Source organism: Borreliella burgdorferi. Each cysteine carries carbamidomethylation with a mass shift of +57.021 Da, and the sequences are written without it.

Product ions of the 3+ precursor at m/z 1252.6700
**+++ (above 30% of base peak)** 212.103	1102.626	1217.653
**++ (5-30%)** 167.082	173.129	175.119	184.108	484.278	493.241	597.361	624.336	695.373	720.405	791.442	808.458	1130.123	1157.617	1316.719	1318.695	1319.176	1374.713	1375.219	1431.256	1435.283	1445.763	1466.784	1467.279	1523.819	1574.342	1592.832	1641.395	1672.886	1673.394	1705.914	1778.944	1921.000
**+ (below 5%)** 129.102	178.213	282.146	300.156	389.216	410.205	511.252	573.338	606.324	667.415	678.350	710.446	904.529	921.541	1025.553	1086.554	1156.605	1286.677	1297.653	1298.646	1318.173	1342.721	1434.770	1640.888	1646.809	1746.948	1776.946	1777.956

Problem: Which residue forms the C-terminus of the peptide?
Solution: R, that is, arginine.

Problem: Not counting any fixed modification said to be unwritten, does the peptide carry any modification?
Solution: Yes. The peptide carries the following: oxidation on M13.

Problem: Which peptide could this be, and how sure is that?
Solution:
  SIPNPTTLAIINM[Oxidation]DPLKGSAIFEVDPTIAFAIVDR | confident

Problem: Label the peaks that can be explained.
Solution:
* 175.119 = y1 +R
* 389.216 = y3 +VD
* 573.338 = y5 +AI
* 720.405 = y6 +F
* 791.442 = y7 +A
* 904.529 = y8 +I
* 1102.626 = y10 +PT
* 1217.653 = y11 +D
* 1316.719 = y12 +V
* 1445.763 = y13 +E
* 1592.832 = y14 +F
* 1705.914 = y15 +I
* 1776.946 = y16 +A
* 1921.000 = y18 +GS
* 1130.123 = y21 2+ +PLK
* 1318.173 = y24 2+ +NM[Oxidation]D
* 1374.713 = y25 2+ +I
* 1431.256 = y26 2+ +I
* 1466.784 = y27 2+ +A
* 1672.886 = y31 2+
* 1342.721 = y25-CH4SO 2+
* 1434.770 = y27-CH4SO 2+
* 1640.888 = y31-CH4SO 2+
* 1318.695 = b25-H2O 2+
* 1319.176 = b25-NH3 2+
* 173.129 = a2
* 184.108 = PN-CO internal
* 212.103 = PN internal
* 282.146 = PTT-H2O internal
* 300.156 = PTT internal
* 410.205 = PNPT internal
* 484.278 = PTTLA internal
* 511.252 = PNPTT internal
* 597.361 = PTTLAI internal
* 624.336 = PNPTTL internal
* 1375.219 = y25 2+ 13C
* 1435.283 = y27-CH4SO 2+ 13C
* 1467.279 = y27 2+ 13C
* 1641.395 = y31-CH4SO 2+ 13C
* 1673.394 = y31 2+ 13C
* 1777.956 = y16 13C
* 1778.944 = y16 13C2

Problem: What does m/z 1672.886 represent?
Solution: At m/z 1672.886: y31 2+, corresponding to the last 31 residues (PTTLAIINMDPLKGSAIFEVDPTIAFAIVDR), charge 2+.

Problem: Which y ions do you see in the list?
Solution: y1, y3, y5, y6, y7, y8, y10, y11, y12, y13, y14, y15, y16, y18, y21, y24, y25, y26, y27 and y31.